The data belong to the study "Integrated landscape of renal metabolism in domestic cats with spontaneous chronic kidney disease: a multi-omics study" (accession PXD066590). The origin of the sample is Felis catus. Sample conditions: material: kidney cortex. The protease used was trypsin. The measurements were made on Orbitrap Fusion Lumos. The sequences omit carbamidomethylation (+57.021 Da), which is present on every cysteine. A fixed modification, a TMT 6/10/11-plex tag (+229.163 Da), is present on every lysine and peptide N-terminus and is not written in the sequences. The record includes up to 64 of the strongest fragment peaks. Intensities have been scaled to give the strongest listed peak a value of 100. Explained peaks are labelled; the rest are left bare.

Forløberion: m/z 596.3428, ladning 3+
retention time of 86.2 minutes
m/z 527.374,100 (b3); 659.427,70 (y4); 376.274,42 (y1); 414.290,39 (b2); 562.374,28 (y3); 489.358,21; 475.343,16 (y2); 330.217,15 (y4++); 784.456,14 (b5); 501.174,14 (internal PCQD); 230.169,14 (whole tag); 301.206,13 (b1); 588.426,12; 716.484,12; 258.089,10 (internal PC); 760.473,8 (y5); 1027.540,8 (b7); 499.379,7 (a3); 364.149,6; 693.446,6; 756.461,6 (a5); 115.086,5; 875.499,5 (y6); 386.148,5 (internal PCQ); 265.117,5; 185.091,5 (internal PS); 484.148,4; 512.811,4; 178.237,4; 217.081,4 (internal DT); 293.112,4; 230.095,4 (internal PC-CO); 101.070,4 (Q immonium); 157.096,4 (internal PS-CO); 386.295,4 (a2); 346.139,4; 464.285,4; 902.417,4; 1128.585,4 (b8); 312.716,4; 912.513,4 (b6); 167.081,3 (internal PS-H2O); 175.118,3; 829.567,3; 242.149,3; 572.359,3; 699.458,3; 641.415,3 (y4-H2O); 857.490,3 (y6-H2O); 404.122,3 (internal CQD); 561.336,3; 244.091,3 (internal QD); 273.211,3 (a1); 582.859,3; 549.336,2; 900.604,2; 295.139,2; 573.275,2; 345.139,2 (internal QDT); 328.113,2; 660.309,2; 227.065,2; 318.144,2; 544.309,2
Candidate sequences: {"AILPCQDTPSVK": 0.99}
Modifications: only the fixed ones | Elemental formula: C73[13C]8H137N17[15N]2O23S | Theoretical neutral mass: 1786.0065 Da | Precursor mass error: +0.1 ppm | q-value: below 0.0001 | Organism: Felis catus | Residues whose order the peaks leave open: P4-C5